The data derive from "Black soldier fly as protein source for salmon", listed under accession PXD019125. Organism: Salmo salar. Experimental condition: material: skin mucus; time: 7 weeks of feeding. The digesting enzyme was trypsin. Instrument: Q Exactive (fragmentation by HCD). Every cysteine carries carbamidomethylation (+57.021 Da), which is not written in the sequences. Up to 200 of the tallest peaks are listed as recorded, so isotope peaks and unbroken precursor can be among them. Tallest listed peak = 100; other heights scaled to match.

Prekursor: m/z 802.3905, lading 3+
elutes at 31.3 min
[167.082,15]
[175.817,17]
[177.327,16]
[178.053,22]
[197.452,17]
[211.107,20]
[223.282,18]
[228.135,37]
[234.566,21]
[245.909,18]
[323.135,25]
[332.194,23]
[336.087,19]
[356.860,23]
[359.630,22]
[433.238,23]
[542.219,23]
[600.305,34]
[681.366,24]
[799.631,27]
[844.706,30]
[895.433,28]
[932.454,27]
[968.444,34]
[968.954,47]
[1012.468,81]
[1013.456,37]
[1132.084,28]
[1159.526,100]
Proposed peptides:
- LNNKFEEGSVKFSEDTFTNAK, probability 90%
Modifications: none; Formula: C106H161N27O37; Calculated monoisotopic mass: 2404.1547 Da; Matched intensity: 53%; Protein: Protein disulfide-isomerase (PDIA3, B5X1H7); Species: Salmo salar
Identified fragments: 211.107 = b2-NH3, 228.135 = b2, 332.194 = y3, 433.238 = y4, 600.305 = b5-NH3, 681.366 = y6, 932.454 = b8, 968.444 = y17²⁺, 968.954 = y17²⁺ isotope, 1012.468 = y9, 1159.526 = y10